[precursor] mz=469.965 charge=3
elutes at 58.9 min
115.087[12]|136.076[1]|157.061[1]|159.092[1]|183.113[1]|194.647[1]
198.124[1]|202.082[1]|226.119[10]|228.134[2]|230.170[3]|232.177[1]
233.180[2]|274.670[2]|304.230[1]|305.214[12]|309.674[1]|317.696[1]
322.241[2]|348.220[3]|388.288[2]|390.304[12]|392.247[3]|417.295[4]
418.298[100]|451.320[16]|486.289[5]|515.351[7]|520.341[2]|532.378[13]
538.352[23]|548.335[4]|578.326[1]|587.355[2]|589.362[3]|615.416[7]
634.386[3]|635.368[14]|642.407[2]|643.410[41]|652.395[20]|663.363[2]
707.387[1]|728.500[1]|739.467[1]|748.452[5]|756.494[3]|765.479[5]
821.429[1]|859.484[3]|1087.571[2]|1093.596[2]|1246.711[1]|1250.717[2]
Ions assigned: b1 (418.30), b3 (643.41), y2 (538.35), y3 (652.40), y1 (451.32), y3-NH3 (635.37), a1 (390.30), whole tag (305.21), int PQ (226.12), a3 (615.42), b2 (515.35), y4 (765.48), y4-NH3 (748.45), y3-H2O (634.39), b4 (756.49), int LN (228.13), y2-H2O (520.34), y3-H2O++ (317.70), int PQ-CO (198.12), a4 (728.50), b4-NH3 (739.47), int NS (202.08)
First choice: [+304.2071]-LPQLNSK[+304.2071] (confidence 99%)
Mods: a TMTpro tag on the N-terminus and a TMTpro tag on K7
Formula: C51[13C]14H112N12[15N]4O17
Calculated monoisotopic mass: 1406.8742 Da
Intensity explained: 77%
Bond coverage: 6 of 6
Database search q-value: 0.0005
Precursor neutral mass: 1406.873 Da

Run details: The sample material stems from Rattus norvegicus. Sample details: material: hippocampus; time: aged (70 weeks old at start); tmt mix: ethanol gavage and water gavage rats; fraction: 5. The peptides result from digestion with trypsin. Instrument for these spectra: Q Exactive HF.